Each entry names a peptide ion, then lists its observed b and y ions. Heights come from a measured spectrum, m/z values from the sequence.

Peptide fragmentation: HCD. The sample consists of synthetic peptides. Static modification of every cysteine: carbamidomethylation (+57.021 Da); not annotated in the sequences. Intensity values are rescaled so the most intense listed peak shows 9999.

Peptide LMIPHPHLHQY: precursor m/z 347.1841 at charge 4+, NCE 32
<peaks>
794.394 / 9999 <y6>
104.051 / 8324 <Imm-M>
447.199 / 7231 <y3>
182.081 / 6118 <y1>
245.132 / 2978 <b2>
697.342 / 2427 <y5>
310.140 / 1647 <y2>
560.283 / 1487 <y4>
</peaks>

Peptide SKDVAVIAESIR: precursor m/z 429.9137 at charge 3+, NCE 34
<peaks>
575.315 / 9999 <y5>
504.278 / 4406 <y4>
375.235 / 3432 <y3>
600.335 / 3366 <b6>
688.399 / 2946 <y6>
501.267 / 2524 <b5>
175.119 / 2069 <y1>
331.161 / 1234 <b3>
430.230 / 1108 <b4>
216.134 / 745 <b2>
713.419 / 481 <b7>
288.203 / 470 <y2>
557.311 / 461 <b11^2>
357.213 / 257 <b7^2>
787.467 / 204 <y7>
</peaks>

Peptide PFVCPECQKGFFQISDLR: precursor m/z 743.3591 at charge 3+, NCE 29
<peaks>
862.925 / 9999 <y14^2>
245.128 / 8730 <b2>
288.203 / 8495 <y2>
942.940 / 5761 <y15^2>
992.474 / 4309 <y16^2>
1082.563 / 3960 <y9>
344.197 / 3322 <b3>
504.228 / 2398 <b4>
878.473 / 2091 <y7>
1066.009 / 1955 <y17^2>
731.405 / 1365 <y6>
603.346 / 1256 <y5>
490.262 / 1247 <y4>
1210.658 / 1171 <y10>
749.877 / 1142 <y12^2>
175.119 / 968 <y1>
1025.542 / 941 <y8>
970.937 / 677 <b16^2>
814.398 / 622 <y13^2>
730.323 / 471 <b6>
605.833 / 458 <y10^2>
1724.842 / 419 <y14>
1498.747 / 417 <y12>
1338.716 / 358 <y11>
403.230 / 345 <y3>
1018.412 / 318 <b8>
602.268 / 279 <b10^2>
890.354 / 219 <b7>
675.802 / 206 <b11^2>
601.280 / 189 <b5>
913.424 / 144 <b15^2>
573.757 / 115 <b9^2>
1350.597 / 112 <b11>
669.862 / 111 <y11^2>
302.177 / 84 <y5^2>
</peaks>